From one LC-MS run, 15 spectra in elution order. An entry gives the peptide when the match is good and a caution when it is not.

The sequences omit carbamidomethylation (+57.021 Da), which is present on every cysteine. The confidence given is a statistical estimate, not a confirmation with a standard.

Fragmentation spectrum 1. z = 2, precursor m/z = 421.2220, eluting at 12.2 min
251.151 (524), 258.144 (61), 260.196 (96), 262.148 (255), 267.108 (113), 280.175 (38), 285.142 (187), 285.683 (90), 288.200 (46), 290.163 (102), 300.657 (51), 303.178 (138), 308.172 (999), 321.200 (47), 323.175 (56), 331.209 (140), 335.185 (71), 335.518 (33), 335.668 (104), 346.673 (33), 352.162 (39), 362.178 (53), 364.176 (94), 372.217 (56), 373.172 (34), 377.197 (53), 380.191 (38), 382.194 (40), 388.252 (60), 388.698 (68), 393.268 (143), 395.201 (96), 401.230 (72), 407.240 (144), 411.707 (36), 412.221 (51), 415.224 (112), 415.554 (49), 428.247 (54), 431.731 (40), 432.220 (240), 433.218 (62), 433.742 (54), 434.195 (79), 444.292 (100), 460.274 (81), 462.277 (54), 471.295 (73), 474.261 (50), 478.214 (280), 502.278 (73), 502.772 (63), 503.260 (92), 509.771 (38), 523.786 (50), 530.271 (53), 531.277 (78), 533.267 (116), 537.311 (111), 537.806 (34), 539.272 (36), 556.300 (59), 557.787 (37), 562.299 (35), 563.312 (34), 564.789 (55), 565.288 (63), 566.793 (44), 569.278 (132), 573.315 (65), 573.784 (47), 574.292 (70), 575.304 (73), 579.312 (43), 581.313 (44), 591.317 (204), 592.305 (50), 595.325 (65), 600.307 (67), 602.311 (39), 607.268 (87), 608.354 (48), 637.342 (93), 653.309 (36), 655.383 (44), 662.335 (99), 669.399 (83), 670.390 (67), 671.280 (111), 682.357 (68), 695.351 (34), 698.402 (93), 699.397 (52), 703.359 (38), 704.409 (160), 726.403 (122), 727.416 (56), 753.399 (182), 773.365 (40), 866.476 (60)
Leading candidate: no confident match
Seems to contain ions of: KEHIAIHEAGR, 3+, precursor 420.90. Ions: 258.144 [b2], 303.178 [y3], 395.201 [b3], 432.220 [y4], 569.278 [y5], 753.399 [y7]

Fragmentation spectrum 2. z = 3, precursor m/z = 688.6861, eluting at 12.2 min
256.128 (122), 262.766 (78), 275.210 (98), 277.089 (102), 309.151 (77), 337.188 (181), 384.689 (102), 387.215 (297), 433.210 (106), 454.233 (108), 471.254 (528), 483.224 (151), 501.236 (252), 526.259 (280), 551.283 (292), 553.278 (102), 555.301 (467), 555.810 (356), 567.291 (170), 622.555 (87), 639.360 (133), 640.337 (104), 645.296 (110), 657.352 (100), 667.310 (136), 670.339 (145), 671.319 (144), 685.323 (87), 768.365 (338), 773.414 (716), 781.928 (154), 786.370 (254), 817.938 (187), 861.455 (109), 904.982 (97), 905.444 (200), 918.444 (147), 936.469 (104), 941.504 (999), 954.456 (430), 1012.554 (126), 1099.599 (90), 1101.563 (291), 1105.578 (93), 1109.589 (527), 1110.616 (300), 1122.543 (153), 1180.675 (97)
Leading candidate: unassigned

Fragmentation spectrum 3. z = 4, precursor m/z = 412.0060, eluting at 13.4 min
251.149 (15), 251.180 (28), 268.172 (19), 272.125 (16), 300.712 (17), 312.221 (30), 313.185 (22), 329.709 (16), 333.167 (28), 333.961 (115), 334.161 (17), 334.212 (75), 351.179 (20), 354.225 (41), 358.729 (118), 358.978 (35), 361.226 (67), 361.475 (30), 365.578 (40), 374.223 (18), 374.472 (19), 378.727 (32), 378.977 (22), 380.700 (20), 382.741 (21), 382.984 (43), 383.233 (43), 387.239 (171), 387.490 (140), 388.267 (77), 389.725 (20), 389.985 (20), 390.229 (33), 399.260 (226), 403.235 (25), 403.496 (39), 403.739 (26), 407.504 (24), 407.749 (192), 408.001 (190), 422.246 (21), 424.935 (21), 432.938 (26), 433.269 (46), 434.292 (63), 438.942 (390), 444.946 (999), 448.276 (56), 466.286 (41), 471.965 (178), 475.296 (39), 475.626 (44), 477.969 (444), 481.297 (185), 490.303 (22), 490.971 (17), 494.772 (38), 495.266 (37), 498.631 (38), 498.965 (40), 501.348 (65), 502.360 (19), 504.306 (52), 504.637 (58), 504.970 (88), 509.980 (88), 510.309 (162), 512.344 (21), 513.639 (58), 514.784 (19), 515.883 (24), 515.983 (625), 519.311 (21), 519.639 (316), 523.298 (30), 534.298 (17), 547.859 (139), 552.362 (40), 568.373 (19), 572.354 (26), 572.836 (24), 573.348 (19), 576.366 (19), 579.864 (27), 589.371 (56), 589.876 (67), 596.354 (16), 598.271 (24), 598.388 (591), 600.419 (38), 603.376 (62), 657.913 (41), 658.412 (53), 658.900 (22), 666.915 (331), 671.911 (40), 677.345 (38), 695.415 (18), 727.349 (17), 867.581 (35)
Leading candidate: unidentified

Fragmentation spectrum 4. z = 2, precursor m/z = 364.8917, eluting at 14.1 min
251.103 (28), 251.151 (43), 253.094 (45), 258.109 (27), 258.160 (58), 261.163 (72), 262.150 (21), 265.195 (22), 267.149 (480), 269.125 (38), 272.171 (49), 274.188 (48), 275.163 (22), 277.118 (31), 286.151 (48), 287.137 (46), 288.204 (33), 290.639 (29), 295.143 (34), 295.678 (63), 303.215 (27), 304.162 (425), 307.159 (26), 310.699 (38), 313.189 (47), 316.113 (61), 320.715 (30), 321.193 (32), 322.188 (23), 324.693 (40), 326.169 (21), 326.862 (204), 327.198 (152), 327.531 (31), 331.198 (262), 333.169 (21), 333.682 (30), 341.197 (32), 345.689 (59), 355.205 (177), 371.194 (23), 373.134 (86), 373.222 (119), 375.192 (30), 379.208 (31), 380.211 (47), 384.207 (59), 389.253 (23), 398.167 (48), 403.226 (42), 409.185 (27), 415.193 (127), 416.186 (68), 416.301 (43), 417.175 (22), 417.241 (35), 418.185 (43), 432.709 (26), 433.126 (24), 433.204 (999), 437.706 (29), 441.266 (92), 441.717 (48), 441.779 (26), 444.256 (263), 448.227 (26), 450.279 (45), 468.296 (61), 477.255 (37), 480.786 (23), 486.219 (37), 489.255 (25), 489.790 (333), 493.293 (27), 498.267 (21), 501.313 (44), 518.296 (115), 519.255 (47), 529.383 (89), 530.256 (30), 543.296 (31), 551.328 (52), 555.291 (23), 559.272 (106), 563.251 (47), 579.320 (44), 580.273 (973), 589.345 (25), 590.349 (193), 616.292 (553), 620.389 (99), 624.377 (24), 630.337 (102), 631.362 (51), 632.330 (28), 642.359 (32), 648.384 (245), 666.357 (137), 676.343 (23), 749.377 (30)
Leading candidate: unidentified

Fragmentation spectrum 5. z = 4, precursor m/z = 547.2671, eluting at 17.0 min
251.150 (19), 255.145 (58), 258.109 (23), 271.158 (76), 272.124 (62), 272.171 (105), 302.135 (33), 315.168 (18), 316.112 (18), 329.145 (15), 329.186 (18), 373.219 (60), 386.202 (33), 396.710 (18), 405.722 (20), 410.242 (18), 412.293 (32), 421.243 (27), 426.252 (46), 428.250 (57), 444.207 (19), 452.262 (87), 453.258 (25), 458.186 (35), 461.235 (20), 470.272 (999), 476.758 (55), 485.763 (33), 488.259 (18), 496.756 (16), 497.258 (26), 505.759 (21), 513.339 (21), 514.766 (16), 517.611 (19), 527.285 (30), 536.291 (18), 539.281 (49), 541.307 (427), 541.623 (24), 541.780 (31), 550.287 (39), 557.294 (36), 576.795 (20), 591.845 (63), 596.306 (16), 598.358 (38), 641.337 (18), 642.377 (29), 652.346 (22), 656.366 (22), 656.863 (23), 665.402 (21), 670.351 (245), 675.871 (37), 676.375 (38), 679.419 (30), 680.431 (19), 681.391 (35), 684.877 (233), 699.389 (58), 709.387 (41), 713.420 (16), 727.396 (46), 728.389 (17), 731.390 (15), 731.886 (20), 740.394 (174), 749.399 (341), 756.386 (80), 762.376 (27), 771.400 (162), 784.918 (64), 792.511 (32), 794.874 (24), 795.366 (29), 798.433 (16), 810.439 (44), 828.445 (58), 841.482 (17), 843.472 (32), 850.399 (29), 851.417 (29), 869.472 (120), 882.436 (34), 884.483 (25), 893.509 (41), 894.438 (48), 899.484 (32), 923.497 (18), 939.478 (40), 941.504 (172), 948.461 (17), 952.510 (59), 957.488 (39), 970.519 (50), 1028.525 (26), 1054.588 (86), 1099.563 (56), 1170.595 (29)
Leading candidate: not identified
Seems to contain ions of: AAEGEKLGLTEAPTPR, 3+, precursor 547.29. Ions: 272.124 [b3], 272.171 [y2], 329.145 [b4], 373.219 [y3], 458.186 [b5], 470.272 [y4], 541.307 [y5], 670.351 [y6], 756.386 [b8], 771.400 [y7], 869.472 [b9], 884.483 [y8], 941.504 [y9], 970.519 [b10], 1054.588 [y10], 1099.563 [b11], 1170.595 [b12]

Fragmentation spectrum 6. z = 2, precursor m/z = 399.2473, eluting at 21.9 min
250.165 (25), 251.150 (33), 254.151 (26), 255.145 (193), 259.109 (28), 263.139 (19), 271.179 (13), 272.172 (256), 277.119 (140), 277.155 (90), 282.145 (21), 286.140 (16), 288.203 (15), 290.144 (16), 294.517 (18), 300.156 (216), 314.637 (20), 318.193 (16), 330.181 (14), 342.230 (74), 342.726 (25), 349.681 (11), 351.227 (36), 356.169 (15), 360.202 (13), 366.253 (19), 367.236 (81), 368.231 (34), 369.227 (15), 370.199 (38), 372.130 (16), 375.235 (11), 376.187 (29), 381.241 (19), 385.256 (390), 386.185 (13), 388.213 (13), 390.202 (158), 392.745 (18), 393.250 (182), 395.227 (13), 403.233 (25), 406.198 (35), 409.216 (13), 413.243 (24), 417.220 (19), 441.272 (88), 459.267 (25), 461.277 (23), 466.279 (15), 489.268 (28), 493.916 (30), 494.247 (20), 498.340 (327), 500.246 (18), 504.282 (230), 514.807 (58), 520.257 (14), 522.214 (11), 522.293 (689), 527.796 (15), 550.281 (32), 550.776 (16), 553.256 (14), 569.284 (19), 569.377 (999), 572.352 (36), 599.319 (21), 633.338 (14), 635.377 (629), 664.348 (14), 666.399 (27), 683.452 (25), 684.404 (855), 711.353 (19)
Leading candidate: LDALLPR 0.85
Mods: none
Precursor mass error: -0.8 ppm
Backbone bonds with an ion: 5 of 6
Fragment matches: 255.145 [y2-NH3], 272.172 [y2], 282.145 [b3-H2O], 300.156 [b3], 368.231 [y3-NH3], 385.256 [y3], 395.227 [b4-H2O], 413.243 [b4], 498.340 [y4], 569.377 [y5], 666.399 [y6-H2O], 684.404 [y6]

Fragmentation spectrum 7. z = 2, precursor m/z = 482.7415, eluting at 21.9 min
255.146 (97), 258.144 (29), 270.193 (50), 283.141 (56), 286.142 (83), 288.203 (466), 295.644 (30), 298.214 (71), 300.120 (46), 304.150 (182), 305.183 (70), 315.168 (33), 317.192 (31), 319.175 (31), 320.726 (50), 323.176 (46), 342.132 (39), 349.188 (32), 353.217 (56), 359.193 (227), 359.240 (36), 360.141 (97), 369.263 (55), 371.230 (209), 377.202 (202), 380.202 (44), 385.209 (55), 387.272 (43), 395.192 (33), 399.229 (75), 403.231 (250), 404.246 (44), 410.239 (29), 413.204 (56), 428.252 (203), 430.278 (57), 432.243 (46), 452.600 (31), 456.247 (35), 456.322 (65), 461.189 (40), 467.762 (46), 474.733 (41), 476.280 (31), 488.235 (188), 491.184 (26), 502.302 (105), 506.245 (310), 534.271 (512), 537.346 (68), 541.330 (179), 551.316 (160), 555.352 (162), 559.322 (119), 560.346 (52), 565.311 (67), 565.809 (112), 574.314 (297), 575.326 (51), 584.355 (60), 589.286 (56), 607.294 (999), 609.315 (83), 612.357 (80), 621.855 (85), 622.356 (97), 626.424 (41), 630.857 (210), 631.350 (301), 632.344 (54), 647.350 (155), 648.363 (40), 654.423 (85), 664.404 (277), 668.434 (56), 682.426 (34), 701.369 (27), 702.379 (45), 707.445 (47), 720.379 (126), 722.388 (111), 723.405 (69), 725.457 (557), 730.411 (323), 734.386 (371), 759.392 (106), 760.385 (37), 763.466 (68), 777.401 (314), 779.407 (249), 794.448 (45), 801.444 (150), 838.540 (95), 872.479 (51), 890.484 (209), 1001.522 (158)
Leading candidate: ETSLMDLR 0.95
Mods: none
Precursor mass error: -1.1 ppm
Backbone bonds with an ion: 5 of 7
Fragment matches: 270.193 [y2-H2O], 288.203 [y2], 300.120 [b3-H2O], 403.231 [y3], 413.204 [b4-H2O], 534.271 [y4], 647.350 [y5], 734.386 [y6]
Probable co-eluting peptide: ALIKELGLTEETK, 3+, precursor 482.28. Ions: 298.214 [b3], 377.202 [y3], 506.245 [y4], 555.352 [b5], 607.294 [y5], 668.434 [b6], 720.379 [y6], 725.457 [b7], 777.401 [y7], 838.540 [b8], 890.484 [y8]

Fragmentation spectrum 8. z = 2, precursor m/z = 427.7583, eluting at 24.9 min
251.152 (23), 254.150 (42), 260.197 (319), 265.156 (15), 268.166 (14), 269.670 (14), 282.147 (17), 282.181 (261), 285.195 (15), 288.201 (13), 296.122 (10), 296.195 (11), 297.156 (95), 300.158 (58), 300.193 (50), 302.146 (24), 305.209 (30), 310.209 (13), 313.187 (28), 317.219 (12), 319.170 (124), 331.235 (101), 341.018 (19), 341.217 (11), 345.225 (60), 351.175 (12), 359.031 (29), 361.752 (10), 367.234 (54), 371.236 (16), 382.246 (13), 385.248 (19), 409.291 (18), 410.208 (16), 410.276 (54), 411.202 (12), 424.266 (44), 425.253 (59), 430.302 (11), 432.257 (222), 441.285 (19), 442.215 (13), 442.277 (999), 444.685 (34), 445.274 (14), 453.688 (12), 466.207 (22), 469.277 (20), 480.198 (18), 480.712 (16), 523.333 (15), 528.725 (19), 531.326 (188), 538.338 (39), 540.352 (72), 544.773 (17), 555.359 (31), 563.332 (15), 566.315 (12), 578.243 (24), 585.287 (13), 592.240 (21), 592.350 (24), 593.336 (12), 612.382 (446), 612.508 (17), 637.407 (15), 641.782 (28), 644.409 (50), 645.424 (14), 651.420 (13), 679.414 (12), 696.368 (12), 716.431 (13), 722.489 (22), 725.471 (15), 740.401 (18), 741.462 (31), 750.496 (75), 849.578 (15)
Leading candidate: ELGLPLGR 0.85
Mods: none
Precursor mass error: -0.1 ppm
Backbone bonds with an ion: 5 of 7
Fragment matches: 268.166 [internal GLP], 269.670 [y5-NH3++], 282.147 [b3-H2O], 300.158 [b3], 345.225 [y3], 424.266 [y4-H2O], 425.253 [y4-NH3], 442.277 [y4], 538.338 [y5-NH3], 555.359 [y5], 612.382 [y6], 725.471 [y7]
Probable co-eluting peptide: VKVNVPLVLSGR, 3+, precursor 427.61. Ions: 432.257 [y4], 441.285 [b4], 531.326 [y5], 540.352 [b5], 637.407 [b6], 644.409 [y6], 741.462 [y7]

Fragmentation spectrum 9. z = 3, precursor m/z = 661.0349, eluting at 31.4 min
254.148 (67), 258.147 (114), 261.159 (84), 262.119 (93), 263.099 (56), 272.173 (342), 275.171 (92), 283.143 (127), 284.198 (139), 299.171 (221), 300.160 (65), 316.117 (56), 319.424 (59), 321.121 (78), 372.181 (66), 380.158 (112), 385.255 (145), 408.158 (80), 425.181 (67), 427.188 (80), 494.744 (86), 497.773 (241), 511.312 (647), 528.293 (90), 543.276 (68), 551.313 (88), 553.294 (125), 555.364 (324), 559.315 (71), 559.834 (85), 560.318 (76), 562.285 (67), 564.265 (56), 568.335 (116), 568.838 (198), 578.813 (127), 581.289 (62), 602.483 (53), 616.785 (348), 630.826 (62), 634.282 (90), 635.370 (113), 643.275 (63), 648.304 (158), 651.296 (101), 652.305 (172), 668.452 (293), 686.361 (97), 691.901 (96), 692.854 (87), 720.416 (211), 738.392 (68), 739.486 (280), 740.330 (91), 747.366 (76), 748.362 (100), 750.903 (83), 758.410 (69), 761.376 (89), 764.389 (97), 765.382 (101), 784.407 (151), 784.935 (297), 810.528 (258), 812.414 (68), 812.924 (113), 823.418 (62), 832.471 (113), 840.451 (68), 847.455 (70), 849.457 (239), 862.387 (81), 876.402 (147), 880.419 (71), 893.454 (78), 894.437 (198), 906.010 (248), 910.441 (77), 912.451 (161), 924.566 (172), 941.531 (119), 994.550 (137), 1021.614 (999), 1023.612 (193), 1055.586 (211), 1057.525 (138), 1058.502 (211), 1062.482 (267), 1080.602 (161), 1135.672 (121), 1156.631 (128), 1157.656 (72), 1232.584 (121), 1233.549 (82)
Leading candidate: unknown
Seems to contain ions of: ALNPNAALGLIPR, 2+, precursor 660.39. Ions: 272.173 [y2], 299.171 [b3], 385.255 [y3], 555.364 [y5], 739.486 [y7], 924.566 [y9], 1021.614 [y10]

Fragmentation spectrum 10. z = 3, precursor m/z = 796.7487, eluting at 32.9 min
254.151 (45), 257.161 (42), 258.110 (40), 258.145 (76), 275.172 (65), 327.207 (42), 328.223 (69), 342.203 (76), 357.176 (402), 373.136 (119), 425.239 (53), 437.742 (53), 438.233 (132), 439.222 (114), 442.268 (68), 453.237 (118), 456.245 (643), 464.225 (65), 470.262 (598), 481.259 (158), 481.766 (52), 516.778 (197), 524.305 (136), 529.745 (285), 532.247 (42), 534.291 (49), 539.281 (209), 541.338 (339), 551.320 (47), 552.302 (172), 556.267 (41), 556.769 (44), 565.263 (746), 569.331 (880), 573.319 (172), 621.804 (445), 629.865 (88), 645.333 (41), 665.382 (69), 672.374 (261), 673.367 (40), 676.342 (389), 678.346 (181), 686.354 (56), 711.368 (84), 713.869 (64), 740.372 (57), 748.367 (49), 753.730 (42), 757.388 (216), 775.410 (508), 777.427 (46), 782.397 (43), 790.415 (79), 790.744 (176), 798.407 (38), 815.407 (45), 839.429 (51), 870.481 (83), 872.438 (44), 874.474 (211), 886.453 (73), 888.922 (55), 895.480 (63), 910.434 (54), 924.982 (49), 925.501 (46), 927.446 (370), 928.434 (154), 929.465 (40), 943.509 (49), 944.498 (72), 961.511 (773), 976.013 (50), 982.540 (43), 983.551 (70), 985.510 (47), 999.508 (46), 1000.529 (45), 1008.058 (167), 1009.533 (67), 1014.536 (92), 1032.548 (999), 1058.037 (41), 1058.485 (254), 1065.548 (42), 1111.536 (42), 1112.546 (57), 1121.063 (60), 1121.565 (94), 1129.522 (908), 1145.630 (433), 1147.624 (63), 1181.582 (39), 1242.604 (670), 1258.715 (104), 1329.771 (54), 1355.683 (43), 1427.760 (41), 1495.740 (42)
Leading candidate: no peptide assigned

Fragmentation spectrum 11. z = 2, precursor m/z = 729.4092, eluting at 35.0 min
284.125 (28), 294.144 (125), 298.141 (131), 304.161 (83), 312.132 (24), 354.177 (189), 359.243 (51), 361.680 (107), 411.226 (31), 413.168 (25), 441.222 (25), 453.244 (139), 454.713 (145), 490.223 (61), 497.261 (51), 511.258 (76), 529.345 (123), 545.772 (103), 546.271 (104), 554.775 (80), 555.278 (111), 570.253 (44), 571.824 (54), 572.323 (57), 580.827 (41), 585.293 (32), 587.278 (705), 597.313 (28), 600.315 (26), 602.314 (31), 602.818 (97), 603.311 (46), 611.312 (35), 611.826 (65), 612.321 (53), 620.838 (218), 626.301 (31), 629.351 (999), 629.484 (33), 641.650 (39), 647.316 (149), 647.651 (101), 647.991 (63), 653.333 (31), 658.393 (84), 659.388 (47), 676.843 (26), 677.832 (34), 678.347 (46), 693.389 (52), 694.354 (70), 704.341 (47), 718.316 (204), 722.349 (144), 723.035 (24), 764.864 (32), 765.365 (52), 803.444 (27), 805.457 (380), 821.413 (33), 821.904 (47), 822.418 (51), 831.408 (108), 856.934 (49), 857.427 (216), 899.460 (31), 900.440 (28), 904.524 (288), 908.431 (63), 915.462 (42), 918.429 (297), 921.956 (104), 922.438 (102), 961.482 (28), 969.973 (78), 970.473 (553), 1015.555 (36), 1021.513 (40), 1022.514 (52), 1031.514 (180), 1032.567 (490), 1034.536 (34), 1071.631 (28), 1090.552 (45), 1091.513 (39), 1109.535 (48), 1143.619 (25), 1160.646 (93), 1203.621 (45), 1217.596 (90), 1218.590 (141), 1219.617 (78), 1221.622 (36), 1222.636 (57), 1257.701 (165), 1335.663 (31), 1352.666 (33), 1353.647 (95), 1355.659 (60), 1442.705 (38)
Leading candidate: no confident match

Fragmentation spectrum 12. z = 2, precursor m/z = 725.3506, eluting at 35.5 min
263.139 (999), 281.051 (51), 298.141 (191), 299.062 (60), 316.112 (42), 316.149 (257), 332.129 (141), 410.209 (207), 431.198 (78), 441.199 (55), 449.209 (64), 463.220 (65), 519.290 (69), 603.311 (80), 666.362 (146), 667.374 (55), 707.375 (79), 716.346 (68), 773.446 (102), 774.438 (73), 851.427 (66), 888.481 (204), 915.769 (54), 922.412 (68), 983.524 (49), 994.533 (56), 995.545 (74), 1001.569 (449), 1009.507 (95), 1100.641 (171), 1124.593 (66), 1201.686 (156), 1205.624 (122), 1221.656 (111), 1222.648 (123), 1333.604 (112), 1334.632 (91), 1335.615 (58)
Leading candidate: unknown

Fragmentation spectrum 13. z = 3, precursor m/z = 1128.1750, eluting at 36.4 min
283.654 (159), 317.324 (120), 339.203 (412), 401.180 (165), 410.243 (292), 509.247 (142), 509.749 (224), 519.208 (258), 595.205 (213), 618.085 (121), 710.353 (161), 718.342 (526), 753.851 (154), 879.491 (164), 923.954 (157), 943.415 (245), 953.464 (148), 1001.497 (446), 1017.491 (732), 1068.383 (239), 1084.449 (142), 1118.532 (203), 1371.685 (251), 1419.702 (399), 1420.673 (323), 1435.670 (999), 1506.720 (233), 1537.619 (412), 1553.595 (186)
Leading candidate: unidentified

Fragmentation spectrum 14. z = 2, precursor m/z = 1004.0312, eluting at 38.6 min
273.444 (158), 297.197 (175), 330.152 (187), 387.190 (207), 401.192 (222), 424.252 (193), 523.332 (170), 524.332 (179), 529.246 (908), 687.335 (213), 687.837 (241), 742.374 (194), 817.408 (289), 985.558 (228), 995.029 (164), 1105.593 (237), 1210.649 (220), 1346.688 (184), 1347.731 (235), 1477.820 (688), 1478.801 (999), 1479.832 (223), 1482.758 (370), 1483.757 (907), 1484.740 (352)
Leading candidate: unassigned

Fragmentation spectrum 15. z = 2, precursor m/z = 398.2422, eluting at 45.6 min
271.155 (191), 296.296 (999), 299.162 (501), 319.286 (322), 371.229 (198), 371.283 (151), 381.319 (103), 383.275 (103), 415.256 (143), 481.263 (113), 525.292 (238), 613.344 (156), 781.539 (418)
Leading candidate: no peptide assigned

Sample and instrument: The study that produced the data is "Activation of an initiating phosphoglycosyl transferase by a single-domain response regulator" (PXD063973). Taxonomy: Myxococcus xanthus DK 1622. Sample details: strain: DK1622 background; material: cells. Proteins were cut into peptides with trypsin. These are HCD spectra acquired on Orbitrap Exploris 480.